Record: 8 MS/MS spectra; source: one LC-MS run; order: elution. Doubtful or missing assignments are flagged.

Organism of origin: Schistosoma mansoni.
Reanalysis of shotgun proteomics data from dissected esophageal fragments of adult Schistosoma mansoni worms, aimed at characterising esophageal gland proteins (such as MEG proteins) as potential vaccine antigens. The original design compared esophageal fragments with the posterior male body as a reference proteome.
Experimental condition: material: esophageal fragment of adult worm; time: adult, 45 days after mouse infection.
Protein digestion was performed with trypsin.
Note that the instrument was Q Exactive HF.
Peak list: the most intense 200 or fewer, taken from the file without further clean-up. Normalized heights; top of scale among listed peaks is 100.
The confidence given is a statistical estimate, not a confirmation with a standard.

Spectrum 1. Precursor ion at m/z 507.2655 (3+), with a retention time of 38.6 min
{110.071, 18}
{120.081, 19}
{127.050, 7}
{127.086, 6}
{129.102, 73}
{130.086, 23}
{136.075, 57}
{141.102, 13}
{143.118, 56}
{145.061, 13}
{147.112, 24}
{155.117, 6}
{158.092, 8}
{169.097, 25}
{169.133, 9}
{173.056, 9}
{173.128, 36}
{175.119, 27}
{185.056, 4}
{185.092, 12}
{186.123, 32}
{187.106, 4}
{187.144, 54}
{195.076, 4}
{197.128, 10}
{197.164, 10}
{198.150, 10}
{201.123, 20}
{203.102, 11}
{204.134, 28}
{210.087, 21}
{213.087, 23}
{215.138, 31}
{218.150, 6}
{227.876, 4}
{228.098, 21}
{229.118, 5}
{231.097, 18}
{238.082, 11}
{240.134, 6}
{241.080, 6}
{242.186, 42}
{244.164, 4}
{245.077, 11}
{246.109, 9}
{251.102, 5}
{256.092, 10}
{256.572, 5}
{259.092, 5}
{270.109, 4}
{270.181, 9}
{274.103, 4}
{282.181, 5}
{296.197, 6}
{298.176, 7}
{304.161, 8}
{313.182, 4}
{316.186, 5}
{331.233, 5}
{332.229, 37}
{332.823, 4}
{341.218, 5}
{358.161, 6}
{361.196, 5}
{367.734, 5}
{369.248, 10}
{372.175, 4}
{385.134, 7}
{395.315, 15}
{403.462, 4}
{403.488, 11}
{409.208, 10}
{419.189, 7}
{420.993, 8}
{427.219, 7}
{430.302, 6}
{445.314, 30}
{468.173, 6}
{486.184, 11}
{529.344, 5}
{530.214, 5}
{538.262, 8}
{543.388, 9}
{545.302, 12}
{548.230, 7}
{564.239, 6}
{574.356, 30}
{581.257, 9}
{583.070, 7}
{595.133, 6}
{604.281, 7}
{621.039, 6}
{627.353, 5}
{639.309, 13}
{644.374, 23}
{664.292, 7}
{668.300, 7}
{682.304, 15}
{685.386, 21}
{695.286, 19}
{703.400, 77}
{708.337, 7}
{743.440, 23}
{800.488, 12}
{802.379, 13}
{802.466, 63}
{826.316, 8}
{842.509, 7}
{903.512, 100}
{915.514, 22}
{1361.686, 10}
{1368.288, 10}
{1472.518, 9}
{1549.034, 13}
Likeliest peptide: DGTETITVEELK(+57.02)K 0.75
Peak assignments:
147.112: y1 +K
332.229: y2 +K(+57.02)
445.314: y3 +L
574.356: y4 +E
703.400: y5 +E
802.466: y6 +V
903.512: y7 +T
173.056: b2 +DG
274.103: b3 +T
129.102: y1-H2O
130.086: y1-NH3
685.386: y5-H2O
256.092: b3-H2O
385.134: b4-H2O
486.184: b5-H2O
145.061: a2
246.109: a3
298.176: TIT-H2O internal
316.186: TIT internal
358.161: VEE internal
372.175: EEL internal

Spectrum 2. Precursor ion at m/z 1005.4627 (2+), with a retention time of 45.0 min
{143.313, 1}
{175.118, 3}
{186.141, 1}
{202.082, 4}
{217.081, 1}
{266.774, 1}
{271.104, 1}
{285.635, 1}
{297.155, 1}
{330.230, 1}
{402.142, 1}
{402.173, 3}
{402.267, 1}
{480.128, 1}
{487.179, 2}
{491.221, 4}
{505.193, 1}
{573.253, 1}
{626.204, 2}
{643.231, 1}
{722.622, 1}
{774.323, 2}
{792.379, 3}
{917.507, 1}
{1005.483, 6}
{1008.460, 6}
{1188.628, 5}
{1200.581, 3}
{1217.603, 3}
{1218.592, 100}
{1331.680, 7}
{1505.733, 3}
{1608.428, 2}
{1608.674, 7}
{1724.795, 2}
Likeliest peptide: NSSSESSIPLSESTIGGSN(+0.98)R 0.85
Share of listed intensity explained: 76% | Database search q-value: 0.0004
Peak assignments:
175.118: y1 +R
491.221: y5
792.379: y8 +STI
1008.460: y10 +SE
1218.592: y12 +PL
1331.680: y13 +I
1505.733: y15 +SS
202.082: b2 +NS
505.193: b5 +SSE
1200.581: y12-H2O
271.104: b3-H2O
487.179: b5-H2O
774.323: b8-H2O
217.081: SE internal

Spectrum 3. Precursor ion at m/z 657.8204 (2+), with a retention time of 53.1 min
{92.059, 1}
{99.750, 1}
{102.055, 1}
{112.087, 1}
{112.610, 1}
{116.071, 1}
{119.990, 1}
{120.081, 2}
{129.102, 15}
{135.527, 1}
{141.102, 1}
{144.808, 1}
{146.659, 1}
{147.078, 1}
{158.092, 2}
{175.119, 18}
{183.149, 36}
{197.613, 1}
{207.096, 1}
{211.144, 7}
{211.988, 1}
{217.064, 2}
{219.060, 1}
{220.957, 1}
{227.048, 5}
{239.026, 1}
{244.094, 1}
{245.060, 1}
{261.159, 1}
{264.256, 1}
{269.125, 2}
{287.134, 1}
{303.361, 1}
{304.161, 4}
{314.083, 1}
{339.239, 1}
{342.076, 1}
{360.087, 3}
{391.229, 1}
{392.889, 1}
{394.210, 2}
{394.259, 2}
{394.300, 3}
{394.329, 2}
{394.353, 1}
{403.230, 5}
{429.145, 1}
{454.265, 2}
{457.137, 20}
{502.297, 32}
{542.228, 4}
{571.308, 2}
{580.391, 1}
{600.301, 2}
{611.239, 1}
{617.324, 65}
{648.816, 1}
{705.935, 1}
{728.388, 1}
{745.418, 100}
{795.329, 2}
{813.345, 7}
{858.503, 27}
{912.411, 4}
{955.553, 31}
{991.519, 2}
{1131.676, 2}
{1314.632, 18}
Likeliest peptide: C(+39.99)TDPIKDVVER 0.75
Peak assignments:
175.119: y1 +R
304.161: y2 +E
403.230: y3 +V
502.297: y4 +V
617.324: y5 +D
745.418: y6 +K
858.503: y7 +I
955.553: y8 +P
245.060: b2 +C(+39.99)T
360.087: b3 +D
457.137: b4 +P
813.345: b7 +IKD
912.411: b8 +V
158.092: y1-NH3
287.134: y2-NH3
600.301: y5-NH3
728.388: y6-NH3
227.048: b2-H2O
342.076: b3-H2O
795.329: b7-H2O
217.064: a2
429.145: a4
648.816: precursor-H2O++
1314.632: precursor
183.149: PI-CO internal
211.144: PI internal
339.239: PIK internal
454.265: DPIK internal
102.055: Imm-E
112.087: Imm-R-NH3

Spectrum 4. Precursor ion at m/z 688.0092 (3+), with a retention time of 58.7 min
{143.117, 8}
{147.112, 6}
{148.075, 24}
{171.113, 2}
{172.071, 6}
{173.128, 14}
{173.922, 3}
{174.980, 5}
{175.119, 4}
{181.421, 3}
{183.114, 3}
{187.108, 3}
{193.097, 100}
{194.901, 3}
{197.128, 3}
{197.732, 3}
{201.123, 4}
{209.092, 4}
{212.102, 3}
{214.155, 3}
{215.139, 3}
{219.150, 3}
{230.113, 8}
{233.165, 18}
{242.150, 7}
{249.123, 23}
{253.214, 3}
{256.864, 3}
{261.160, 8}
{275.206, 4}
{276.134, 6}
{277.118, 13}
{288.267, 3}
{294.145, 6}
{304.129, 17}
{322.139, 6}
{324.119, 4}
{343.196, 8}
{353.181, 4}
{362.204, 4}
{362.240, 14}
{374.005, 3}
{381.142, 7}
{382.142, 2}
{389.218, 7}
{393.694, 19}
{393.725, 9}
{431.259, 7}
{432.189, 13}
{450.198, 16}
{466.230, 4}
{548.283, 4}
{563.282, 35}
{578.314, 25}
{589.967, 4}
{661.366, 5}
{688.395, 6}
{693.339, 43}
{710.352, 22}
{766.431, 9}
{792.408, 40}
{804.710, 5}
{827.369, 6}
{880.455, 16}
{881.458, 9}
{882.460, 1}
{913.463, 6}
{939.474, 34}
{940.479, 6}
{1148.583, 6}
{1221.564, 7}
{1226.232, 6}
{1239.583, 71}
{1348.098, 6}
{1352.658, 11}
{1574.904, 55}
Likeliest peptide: (+57.02)-YTQLFIGNEFVDSESKK 0.75
Peak assignments:
147.112: y1 +K
275.206: y2 +K
362.240: y3 +S
578.314: y5 +SE
693.339: y6 +D
792.408: y7 +V
939.474: y8 +F
1239.583: y11 +GNE
1352.658: y12 +I
322.139: b2 +(+57.02)-YT
450.198: b3 +Q
563.282: b4 +L
710.352: b5 +F
880.455: b7 +IG
1221.564: y11-H2O
304.129: b2-H2O
432.189: b3-H2O
193.097: a1
294.145: a2
143.117: IG-CO internal
171.113: IG internal
172.071: GN internal
212.102: TQ-H2O internal
214.155: QL-CO internal
230.113: TQ internal
233.165: LF-CO internal
242.150: QL internal
249.123: EF-CO internal
261.160: LF internal
277.118: EF internal
343.196: TQL internal
389.218: QLF internal
881.458: b7 13C
882.460: b7 13C2
940.479: y8 13C

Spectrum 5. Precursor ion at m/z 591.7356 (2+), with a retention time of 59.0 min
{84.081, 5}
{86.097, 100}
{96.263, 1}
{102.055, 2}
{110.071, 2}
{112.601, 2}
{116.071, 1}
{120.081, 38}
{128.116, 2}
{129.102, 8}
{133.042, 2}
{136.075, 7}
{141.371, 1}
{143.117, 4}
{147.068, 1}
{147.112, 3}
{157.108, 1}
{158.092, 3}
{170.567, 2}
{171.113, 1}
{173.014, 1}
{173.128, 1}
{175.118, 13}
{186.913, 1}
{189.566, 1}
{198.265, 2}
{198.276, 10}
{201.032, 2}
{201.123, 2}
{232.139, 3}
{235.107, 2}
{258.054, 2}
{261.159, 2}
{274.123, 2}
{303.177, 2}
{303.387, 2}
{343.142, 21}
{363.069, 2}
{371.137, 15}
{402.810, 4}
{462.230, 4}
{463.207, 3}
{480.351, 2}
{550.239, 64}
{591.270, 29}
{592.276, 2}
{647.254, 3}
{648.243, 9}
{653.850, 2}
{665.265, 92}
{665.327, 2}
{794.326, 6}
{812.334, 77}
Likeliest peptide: C(+39.99)GGLFDSC(+57.02)QR 0.75
Peak assignments:
175.118: y1 +R
303.177: y2 +Q
463.207: y3 +C(+57.02)
550.239: y4 +S
665.265: y5 +D
812.334: y6 +F
201.032: b2 +C(+39.99)G
258.054: b3 +G
371.137: b4 +L
157.108: y1-H2O
158.092: y1-NH3
647.254: y5-H2O
648.243: y5-NH3
794.326: y6-H2O
343.142: a4
143.117: GL-CO internal
171.113: GL internal
261.159: LF internal
86.097: Imm-L/I
120.081: Imm-F
133.042: Imm-C(cam)

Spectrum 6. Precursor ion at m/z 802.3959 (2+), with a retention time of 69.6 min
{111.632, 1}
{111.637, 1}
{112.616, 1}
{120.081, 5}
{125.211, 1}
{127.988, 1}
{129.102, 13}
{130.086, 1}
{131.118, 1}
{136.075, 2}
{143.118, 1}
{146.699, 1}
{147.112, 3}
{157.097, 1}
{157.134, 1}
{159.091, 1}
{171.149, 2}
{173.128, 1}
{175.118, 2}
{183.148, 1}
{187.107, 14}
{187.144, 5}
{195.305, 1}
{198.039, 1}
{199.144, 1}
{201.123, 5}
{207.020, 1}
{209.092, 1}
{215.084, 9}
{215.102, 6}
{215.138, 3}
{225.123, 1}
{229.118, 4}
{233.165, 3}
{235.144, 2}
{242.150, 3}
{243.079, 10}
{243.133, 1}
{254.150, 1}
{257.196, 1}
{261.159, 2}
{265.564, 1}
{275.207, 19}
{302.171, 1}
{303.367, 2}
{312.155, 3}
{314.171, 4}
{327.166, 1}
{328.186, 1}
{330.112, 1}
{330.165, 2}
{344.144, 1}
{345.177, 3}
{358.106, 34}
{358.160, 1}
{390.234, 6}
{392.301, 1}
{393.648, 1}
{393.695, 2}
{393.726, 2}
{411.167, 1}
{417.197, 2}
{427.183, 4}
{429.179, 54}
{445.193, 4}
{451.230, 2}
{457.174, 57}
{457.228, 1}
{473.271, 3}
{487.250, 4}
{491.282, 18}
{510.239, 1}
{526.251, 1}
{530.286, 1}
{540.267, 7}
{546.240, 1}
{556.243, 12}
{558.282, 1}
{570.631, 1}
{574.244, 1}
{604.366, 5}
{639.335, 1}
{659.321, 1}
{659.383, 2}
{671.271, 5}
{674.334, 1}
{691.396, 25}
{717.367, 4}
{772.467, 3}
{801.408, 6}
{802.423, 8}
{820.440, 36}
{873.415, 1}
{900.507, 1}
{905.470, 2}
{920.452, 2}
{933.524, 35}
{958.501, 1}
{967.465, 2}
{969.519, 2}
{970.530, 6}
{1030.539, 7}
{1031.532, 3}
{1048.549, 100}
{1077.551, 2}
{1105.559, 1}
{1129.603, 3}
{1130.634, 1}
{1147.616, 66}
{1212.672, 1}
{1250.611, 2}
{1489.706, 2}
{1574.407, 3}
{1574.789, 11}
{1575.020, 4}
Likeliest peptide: C(+39.99)VDVVDIESITDKK 0.75
Peak assignments:
147.112: y1 +K
275.207: y2 +K
390.234: y3 +D
491.282: y4 +T
604.366: y5 +I
691.396: y6 +S
820.440: y7 +E
933.524: y8 +I
1048.549: y9 +D
1147.616: y10 +V
243.079: b2 +C(+39.99)V
358.106: b3 +D
457.174: b4 +V
556.243: b5 +V
671.271: b6 +D
129.102: y1-H2O
130.086: y1-NH3
257.196: y2-H2O
473.271: y4-H2O
1030.539: y9-H2O
1129.603: y10-H2O
215.084: a2
330.112: a3
429.179: a4
171.149: VV-CO internal
173.128: SI-CO internal
187.107: VD-CO internal
187.144: IT-CO internal
199.144: VV internal
201.123: SI internal
215.102: VD internal
215.138: IT internal
225.123: IE-H2O internal
229.118: DI internal
243.133: IE internal
302.171: SIT internal
312.155: IES-H2O internal
314.171: VDV internal
327.166: TDK-H2O internal
328.186: VDI internal
330.165: IES internal
345.177: TDK internal
358.160: DIE internal
417.197: SITD internal
445.193: DIES internal
457.228: VDIE internal

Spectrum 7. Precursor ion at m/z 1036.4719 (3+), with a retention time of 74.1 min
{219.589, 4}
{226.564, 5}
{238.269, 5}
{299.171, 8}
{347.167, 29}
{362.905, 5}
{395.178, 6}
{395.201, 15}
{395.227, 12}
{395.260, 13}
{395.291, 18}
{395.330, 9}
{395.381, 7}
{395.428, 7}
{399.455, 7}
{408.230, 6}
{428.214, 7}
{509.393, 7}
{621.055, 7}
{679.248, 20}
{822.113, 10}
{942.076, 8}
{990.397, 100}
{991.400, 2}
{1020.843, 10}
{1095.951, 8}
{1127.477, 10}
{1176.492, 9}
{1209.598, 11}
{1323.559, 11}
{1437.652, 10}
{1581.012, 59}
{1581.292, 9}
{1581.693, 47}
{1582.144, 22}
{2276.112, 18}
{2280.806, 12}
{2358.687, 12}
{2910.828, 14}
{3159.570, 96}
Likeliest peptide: ANLEPSSVQVSEDESVIFSVPVDC(+57.02)GN(+0.98)GDR 0.90
Share of listed intensity explained: 27% | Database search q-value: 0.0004
Peak assignments:
347.167: y3 +GDR
679.248: y6 +C(+57.02)GN(+0.98)
990.397: y9 +PVD
1176.492: y11 +SV
1323.559: y12 +F
299.171: b3 +ANL
428.214: b4 +E
991.400: y9 13C

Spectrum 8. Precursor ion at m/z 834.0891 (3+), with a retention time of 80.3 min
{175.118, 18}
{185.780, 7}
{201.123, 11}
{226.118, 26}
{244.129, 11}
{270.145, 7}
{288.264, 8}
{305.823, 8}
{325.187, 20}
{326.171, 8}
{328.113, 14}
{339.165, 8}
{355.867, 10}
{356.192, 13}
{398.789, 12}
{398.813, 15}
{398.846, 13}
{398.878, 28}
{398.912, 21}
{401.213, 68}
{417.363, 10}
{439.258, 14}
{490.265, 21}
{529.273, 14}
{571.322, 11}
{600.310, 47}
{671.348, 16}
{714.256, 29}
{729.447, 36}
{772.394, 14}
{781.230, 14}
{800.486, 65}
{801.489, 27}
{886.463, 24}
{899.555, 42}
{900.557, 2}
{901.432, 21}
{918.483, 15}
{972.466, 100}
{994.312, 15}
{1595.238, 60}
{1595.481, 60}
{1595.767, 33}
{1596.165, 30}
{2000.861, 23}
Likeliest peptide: (+57.02)-VSVFAPVELESEALAETAAQPER 0.70
Peak assignments:
175.118: y1 +R
401.213: y3 +PE
529.273: y4 +Q
600.310: y5 +A
671.348: y6 +A
772.394: y7 +T
901.432: y8 +E
972.466: y9 +A
244.129: b2 +(+57.02)-VS
490.265: b4 +VF
886.463: b8
226.118: b2-H2O
325.187: b3-H2O
326.171: PVE internal
439.258: PVEL internal